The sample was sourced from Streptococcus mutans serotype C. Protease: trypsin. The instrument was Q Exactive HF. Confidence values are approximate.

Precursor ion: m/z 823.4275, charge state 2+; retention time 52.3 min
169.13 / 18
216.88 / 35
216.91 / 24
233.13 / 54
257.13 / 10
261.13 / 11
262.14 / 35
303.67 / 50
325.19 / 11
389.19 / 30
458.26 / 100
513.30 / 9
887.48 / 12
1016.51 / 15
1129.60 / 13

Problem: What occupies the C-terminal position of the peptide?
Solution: Lysine, symbol K.

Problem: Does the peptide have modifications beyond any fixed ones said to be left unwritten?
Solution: Yes. The peptide carries the following: oxidation on M1.

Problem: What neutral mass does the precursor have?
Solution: The calculation (m/z − 1.00728) × 2 returns 1644.840 Da.

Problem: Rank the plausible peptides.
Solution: M(ox)IQQLEQSTLPVDK
Posterior probability: 0.99

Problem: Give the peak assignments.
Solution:
- y2, 262.14
- y4, 458.26
- y8, 887.48
- y9, 1016.51
- y10, 1129.60
- b2, 261.13
- b3, 389.19
- b3-CH4SO, 325.19
- a2, 233.13
- int QQ, 257.13

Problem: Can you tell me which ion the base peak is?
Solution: The ion y4 gives the peak at m/z 458.26; it corresponds to the last 4 residues (PVDK), charge 1+.

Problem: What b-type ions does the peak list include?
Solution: b2 and b3.

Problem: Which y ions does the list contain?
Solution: y2, y4, y8, y9 and y10.